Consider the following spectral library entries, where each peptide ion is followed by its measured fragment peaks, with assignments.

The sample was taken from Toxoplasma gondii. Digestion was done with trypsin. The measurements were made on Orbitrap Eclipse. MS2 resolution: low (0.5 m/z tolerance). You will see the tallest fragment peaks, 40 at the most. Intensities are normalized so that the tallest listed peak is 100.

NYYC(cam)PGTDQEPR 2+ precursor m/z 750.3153
129.1/11
136.0/30 immonium Y
157.1/12 y1-H2O
175.0/16 y1
185.3/11
213.1/11
250.1/31 a2
272.1/14 y2
278.2/21 b2
356.2/12
441.2/32 b3
450.5/16 y8++
529.3/14 y4
645.2/10
686.4/19
698.4/31 b5
713.1/21
714.1/20
718.4/20
724.8/10
730.8/49
733.4/10
783.7/13
784.6/27
827.7/31
828.5/36
863.7/34
899.5/100 y8
900.5/34 y8 iso1
901.5/11
906.8/28
907.5/26
950.6/26
951.5/12
994.3/25
1037.8/16
1046.6/14
1059.6/27 y9
1060.6/14 y9 iso1
1222.7/15 y10
Estimated confidence: 99%

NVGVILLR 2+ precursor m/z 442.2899
72.2/7 immonium V
84.0/6
86.1/22 immonium L/I
87.1/5
88.1/11
120.0/8
127.0/6
129.1/6
130.1/3
141.1/11
147.1/5
169.2/11
175.1/14 y1
186.2/82 a2
187.2/8
197.1/4 b2-NH3
199.2/4
214.1/18 b2
215.1/3
227.2/4
233.2/4
270.2/7 y2-H2O
271.2/10 b3
288.2/4 y2
349.3/4
383.3/5 y3-H2O
384.4/6 y3-NH3
390.4/10
401.4/9 y3
425.4/6
483.9/4
514.5/21 y4
515.4/8 y4 iso1
533.4/4
613.5/8 y5
614.5/4 y5 iso1
670.5/100 y6
671.5/45 y6 iso1
779.5/15
780.5/8
Estimated confidence: 99%

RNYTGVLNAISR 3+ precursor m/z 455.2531
129.1/10 a1
157.1/11 y1-H2O
158.2/14
171.1/19
175.1/24 y1
219.2/13
228.2/14
245.2/13 y2-NH3
259.2/17
262.1/29 y2
288.2/12
299.2/15
367.2/10
375.3/41 y3
376.4/11 y3 iso1
423.9/10
446.3/41 y4
447.4/11 y4 iso1
543.5/24
548.4/19
560.4/97 y5
561.5/30 y5 iso1
563.4/12
564.3/12
571.4/12
592.3/100 b5
593.3/29 b5 iso1
649.5/24
656.5/16
663.4/67
664.4/45
673.5/38 y6
674.4/13 y6 iso1
691.4/98 b6
692.4/37 b6 iso1
710.4/28
711.4/13
776.5/14
804.5/15 b7
805.5/11
Estimated confidence: 99%